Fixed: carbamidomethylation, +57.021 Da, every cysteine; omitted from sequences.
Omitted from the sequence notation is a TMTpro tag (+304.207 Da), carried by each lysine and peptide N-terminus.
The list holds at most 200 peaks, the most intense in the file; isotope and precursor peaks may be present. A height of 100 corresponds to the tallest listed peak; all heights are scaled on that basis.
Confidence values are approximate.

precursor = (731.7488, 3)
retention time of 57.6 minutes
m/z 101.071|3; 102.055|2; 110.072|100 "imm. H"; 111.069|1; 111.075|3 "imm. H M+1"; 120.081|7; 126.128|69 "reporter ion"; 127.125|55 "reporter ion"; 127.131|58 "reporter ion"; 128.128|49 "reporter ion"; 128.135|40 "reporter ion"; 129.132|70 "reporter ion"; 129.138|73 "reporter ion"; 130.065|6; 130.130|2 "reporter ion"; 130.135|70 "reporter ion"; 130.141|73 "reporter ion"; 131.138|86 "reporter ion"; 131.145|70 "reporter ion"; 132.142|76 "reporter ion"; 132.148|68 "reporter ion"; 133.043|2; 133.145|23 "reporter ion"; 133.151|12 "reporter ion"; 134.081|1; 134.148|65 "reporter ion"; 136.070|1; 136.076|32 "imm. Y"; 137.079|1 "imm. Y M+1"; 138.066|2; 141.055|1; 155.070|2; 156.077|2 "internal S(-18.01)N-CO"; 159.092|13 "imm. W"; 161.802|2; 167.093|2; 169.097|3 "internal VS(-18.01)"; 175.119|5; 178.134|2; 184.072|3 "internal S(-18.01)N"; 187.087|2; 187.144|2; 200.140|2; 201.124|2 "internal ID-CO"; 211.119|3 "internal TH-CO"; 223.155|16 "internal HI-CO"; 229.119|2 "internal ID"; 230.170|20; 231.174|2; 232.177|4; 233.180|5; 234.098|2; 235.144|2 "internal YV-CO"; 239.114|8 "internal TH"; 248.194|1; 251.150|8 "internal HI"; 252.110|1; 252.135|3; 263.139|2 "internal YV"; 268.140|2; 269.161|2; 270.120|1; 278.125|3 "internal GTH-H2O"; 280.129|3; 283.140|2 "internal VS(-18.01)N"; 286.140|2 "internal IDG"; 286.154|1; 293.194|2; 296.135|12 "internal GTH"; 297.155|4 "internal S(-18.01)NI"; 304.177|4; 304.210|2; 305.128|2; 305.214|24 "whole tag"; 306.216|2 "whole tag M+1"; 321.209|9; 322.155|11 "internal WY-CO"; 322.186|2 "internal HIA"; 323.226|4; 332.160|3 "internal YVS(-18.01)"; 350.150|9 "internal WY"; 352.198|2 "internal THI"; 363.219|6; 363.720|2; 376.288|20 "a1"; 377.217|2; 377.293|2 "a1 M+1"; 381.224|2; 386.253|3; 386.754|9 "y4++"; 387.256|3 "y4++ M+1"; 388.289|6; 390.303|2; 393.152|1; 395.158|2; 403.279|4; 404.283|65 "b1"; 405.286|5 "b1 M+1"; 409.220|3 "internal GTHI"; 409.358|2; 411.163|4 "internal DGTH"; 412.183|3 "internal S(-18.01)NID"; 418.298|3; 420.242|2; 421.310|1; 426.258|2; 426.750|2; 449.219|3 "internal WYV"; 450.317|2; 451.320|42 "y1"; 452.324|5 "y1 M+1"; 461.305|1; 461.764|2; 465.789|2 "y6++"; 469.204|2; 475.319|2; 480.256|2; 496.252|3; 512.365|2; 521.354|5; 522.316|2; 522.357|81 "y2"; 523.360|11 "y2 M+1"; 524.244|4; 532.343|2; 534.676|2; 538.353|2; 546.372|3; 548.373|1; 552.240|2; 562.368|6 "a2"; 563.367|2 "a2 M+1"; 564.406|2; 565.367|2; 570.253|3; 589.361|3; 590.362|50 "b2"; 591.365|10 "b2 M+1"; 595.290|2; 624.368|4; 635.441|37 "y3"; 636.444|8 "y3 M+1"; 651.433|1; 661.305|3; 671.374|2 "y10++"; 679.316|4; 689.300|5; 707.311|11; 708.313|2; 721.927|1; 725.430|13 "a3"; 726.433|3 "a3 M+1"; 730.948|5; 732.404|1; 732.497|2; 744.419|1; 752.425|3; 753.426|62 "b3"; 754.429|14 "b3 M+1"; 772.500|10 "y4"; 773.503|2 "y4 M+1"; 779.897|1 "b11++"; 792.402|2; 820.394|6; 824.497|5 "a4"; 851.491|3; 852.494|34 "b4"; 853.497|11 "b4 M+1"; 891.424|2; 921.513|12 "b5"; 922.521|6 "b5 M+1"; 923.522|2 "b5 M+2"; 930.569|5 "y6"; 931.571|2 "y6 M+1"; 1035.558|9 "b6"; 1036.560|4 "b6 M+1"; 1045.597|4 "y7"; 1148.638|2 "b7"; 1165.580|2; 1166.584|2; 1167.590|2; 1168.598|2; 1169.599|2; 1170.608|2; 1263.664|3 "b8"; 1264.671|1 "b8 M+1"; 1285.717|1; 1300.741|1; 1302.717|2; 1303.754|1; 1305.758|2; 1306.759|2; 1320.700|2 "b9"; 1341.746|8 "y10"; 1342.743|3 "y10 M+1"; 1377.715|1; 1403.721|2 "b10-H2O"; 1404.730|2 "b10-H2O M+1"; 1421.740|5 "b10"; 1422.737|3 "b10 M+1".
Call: VWYVS(-18.01)NIDGTHIAK
Certainty: good
PTMs: dehydration on S5 | Elemental formula: C90[13C]14H159N21[15N]4O26 | Share of listed intensity explained: 87% | Cleavages seen: 13 of 13 | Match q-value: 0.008 | Protein: Glucose-6-phosphate isomerase (GPI, P06744) | Residues: 181-194 | Protein's organism: Homo sapiens | Residues the ladder does not order: none

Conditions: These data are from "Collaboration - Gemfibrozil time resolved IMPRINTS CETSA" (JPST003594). The biological material was derived from Homo sapiens. enzyme=trypsin. Fragmentation: HCD; instrument: Q Exactive.